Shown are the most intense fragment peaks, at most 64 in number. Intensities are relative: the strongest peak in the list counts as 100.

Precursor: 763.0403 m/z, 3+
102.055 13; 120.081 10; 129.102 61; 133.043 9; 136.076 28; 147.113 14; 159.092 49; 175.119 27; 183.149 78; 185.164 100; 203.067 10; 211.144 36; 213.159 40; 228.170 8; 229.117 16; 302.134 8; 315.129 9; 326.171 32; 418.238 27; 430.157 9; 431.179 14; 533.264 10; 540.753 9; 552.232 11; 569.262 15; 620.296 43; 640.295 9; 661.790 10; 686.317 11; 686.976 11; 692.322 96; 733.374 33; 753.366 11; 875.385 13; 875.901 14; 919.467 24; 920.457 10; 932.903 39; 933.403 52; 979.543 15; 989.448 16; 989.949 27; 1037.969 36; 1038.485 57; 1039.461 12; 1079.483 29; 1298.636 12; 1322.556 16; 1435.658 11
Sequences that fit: {"VLPLENDAINEC[+57.0215]WLSDKDR": "99%"}
Mods: carbamidomethylation on C12
Formula: C98H155N27O34S
Error: +1.8 ppm
Intensity explained: 68%
Bond coverage: 12 of 18
Neutral mass: 2286.099 Da
Order not shown by the fragments: V1-L2, E5-A8, N10-E11, K17-D18
What each peak is: y(1) at 175.119, y(3) at 418.238, y(4) at 533.264, y(5) at 620.296, y(6) at 733.374, y(7) at 919.467, y(8) at 1079.483, y(10) at 1322.556, y(10)^2 at 661.790, y(11) at 1435.658, y(15)^2 at 932.903, y(16)^2 at 989.448, y(17)^2 at 1037.969, y(17)^3 at 692.322, b(2) at 213.159, y(5)-17^2 at 302.134, a(2) at 185.164, internal LP-28 at 183.149, internal SD at 203.067, internal LP at 211.144, internal ENDA at 430.157, E immonium at 102.055, C(cam) immonium at 133.043, W immonium at 159.092, y(15)^2 M+1 at 933.403, y(16)^2 M+1 at 989.949

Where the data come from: The enzyme used for digestion was trypsin. Recorded with HCD fragmentation (instrument: Q Exactive HF).